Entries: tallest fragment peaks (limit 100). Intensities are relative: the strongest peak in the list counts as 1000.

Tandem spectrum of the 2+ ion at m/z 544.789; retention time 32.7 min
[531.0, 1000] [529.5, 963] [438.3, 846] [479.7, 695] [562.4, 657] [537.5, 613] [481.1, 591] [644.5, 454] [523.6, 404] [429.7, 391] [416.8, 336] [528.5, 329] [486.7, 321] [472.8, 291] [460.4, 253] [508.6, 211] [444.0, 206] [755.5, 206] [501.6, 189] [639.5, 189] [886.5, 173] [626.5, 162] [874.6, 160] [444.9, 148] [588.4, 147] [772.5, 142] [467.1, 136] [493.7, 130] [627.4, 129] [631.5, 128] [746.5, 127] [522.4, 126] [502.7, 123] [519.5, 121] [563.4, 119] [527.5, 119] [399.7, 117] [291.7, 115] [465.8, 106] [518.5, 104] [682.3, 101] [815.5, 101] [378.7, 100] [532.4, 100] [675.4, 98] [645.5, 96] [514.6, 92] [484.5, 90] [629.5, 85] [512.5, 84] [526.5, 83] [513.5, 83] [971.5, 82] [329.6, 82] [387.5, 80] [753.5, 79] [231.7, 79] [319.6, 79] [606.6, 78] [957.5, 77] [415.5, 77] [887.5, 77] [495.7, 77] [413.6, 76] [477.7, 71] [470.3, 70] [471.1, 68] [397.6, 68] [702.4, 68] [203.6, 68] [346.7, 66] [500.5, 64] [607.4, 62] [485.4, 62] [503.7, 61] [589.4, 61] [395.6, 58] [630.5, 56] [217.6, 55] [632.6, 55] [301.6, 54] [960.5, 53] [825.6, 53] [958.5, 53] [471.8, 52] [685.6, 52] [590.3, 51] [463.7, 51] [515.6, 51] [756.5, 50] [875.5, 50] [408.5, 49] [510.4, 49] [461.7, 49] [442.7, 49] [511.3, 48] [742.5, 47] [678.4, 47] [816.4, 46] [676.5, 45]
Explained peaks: {"y4": 387.5, "y5": 501.6, "y6": 629.5, "y7": 742.5, "b4": 460.4, "b5": 588.4, "b6": 702.4, "b7": 815.5, "b8": 886.5, "b9": 957.5, "b5 isotope": 589.4, "b7 isotope": 816.4, "b8 isotope": 887.5, "b9 isotope": 958.5}
Best match: AM[Oxidation]QLQNLAAL - leaning, 75%

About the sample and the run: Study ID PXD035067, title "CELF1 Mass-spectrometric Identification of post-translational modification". Derived from Homo sapiens. Sample details: strain: MCF-10A; material: cells, GFP-CELF1 immunoprecipitate gel band; genotype: overexpression of GFP-tagged wild-type CELF1; extract: chymotrypsin digest. Proteolysis: chymotrypsin. Instrument: Orbitrap Fusion Lumos (fragmentation by CID). Fragment tolerance: 0.5 m/z.